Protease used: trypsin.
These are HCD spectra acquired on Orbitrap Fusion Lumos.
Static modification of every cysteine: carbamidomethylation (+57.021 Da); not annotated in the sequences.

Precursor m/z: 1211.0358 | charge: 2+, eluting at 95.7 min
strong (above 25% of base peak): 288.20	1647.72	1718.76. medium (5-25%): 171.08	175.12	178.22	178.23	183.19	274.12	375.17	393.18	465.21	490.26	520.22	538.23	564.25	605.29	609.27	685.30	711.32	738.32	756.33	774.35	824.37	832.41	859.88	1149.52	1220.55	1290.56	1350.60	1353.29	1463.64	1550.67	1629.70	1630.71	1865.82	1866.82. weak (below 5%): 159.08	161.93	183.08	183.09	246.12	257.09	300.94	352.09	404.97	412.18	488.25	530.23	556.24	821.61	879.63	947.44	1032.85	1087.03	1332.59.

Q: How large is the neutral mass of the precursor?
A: 2420.057 Da. Working: subtract the proton mass 1.00728 from the m/z, then multiply by 2.

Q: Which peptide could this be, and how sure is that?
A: {"GSFTYFAPSNEAW(ox)DNLDSDIR": 0.90}

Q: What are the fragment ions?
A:
y1 175.12
y2 288.20
y4 490.26
y5 605.29
y7 832.41
y8 947.44
y9 1149.52
y10 1220.55
y12 1463.64
y13 1550.67
y14 1647.72
y14^2 824.37
y15 1718.76
y15^2 859.88
y16 1865.82
b4 393.18
b5 556.24
b7 774.35
y14-18 1629.70
y14-17 1630.71
b3-18 274.12
b4-18 375.17
b5-18 538.23
b6-18 685.30
b7-18 756.33
int. FTY 412.18
y16 13C 1866.82